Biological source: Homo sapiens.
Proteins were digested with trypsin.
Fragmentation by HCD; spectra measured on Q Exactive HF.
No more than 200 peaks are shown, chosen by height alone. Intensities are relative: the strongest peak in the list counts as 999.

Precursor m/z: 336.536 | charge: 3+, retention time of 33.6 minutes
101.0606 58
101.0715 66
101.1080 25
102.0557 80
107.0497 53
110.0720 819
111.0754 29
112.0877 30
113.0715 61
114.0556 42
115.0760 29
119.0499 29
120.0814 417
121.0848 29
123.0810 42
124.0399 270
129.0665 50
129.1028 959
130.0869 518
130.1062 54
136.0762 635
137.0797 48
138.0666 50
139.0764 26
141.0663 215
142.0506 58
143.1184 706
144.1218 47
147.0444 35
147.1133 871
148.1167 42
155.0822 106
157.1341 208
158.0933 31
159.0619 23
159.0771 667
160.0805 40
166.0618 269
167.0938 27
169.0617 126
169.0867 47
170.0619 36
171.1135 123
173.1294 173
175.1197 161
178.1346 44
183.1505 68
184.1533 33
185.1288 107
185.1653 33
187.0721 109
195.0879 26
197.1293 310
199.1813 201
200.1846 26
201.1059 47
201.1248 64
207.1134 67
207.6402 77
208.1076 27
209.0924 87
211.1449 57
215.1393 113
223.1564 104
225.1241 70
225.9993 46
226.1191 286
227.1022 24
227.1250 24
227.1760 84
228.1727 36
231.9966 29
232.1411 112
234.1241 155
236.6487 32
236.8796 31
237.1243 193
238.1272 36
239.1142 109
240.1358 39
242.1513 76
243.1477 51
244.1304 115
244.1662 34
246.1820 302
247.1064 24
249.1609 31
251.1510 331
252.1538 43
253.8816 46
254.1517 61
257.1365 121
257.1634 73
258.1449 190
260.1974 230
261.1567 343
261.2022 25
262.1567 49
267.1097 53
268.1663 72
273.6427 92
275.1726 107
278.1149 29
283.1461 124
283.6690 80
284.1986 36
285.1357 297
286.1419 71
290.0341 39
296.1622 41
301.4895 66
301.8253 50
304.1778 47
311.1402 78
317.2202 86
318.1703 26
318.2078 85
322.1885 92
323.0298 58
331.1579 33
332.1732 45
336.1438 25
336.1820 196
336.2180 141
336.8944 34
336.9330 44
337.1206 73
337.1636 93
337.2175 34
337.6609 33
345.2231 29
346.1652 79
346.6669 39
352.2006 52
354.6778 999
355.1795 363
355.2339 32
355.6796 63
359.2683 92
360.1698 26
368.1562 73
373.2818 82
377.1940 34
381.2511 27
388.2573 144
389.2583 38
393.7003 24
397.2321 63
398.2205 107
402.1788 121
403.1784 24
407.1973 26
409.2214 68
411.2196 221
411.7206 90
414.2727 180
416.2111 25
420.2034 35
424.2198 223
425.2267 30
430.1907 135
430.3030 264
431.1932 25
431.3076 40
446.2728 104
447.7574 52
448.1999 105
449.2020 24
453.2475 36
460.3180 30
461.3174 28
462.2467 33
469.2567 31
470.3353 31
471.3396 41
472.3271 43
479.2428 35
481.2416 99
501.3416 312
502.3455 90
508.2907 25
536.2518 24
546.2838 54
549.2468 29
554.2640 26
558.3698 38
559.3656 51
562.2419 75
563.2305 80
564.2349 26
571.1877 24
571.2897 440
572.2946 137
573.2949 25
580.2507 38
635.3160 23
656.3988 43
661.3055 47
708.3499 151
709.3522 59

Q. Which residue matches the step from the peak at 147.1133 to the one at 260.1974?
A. The gap equals 113.0841 and corresponds to leucine or isoleucine (L/I), which has a residue mass of 113.0841.

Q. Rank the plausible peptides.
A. LTHELPGIK
Confidence in the match: almost certain, 99%

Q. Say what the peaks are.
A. Imm-K 101.1080; Imm-E 102.0557; Imm-H 110.0720; Imm-H iso1 111.0754; y1-H2O 129.1028; y1-NH3 130.0869; y1-H2O iso1 130.1062; y1 147.1133; y1 iso1 148.1167; b2-H2O 197.1293; y4++ 207.6402; b2 215.1393; y2 260.1974; y2 iso1 261.2022; y3 317.2202; b3 352.2006; y7++ 397.2321; y4 414.2727; y8++ 447.7574; a4 453.2475; b4 481.2416; y6 656.3988

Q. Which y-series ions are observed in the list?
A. y1, y2, y3, y4, y6, y7 and y8.

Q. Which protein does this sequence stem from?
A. Deoxynucleotidyltransferase terminal-interacting protein 1 (DNTTIP1, Q9H147), residues 139 to 147.

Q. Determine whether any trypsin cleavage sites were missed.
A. None.